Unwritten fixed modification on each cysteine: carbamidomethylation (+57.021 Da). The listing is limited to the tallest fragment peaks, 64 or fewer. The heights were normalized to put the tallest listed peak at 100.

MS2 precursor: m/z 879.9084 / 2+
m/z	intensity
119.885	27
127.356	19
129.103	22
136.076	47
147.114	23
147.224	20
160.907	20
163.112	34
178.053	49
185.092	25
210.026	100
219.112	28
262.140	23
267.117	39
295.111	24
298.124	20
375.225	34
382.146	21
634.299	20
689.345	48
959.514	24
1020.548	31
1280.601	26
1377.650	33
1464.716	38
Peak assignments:
y1-H2O: 129.10
imm. Y: 136.08
y1: 147.11
int(SP): 185.09
y2: 262.14
a2: 267.12
b2: 295.11
y3: 375.23
b3: 382.15
y12(2+): 689.35
y9: 1020.55
y11: 1280.60
y12: 1377.65
y13: 1464.72
Call: YMSPMEAQEFGILDK
Match confidence: 0.99
Theoretical neutral mass: 1757.8004 Da
Error: +1.0 ppm
Bonds covered: 7 of 14
Protein match: ATP-dependent Clp protease proteolytic subunit, mitochondrial (CLPP, Q16740)
Organism: Homo sapiens

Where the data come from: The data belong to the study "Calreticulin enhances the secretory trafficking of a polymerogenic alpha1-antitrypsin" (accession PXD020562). Organism of origin: Homo sapiens. The sample: strain: Huh7.5; material: hepatoma cells; treatment: transfected with eYFP-ATZ; extract: GFP-Trap pull-down of eYFP-ATZ. Protein cleavage by trypsin. Fragmentation by HCD.